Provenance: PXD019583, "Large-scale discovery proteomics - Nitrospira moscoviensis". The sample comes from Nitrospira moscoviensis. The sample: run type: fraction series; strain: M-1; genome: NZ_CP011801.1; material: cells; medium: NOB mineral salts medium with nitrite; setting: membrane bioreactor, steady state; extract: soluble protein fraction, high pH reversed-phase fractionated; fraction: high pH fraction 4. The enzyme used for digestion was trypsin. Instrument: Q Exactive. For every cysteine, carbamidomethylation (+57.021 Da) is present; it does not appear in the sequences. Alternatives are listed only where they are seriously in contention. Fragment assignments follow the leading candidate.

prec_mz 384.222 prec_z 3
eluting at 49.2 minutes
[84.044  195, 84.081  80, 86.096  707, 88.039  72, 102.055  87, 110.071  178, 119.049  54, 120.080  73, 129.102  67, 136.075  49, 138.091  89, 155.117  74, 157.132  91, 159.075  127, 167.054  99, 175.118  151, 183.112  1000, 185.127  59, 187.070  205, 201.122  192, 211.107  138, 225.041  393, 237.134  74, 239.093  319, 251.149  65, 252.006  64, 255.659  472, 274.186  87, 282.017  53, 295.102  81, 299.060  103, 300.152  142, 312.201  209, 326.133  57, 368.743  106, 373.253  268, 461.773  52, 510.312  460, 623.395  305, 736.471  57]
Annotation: 175.118 (y(1) +R), 274.186 (y(2) +V), 373.253 (y(3) +V), 510.312 (y(4) +H), 255.659 (y(4) 2+), 623.395 (y(5) +L), 312.201 (y(5) 2+), 368.743 (y(6) 2+ +L), 461.773 (y(8) 2+ +DA), 211.107 (b(2)-H2O), 326.133 (b(3)-H2O), 102.055 (a(1)), 201.122 (a(2)), 157.132 (int. AL-CO), 159.075 (int. DA-CO), 185.127 (int. AL), 187.070 (int. DA), 237.134 (int. HV), 251.149 (int. LH), 300.152 (int. DAL), 84.044 (imm. E-H2O), 86.096 (imm. L/I), 88.039 (imm. D), 110.071 (imm. H)
Candidate peptides:
1. EVDALLHVVR, probability 0.99
PTMs: none
Molecular formula: C51H87N15O15
Monoisotopic mass: 1149.6506 Da
Share of listed intensity explained: 63%
Protein: Ribosome-binding ATPase YchF (ychF, A0A0K2G823)
Taxon: Nitrospira moscoviensis
Precursor neutral mass: 1149.644 Da
Order not fixed by the main ion series: E1-V2, D3-A4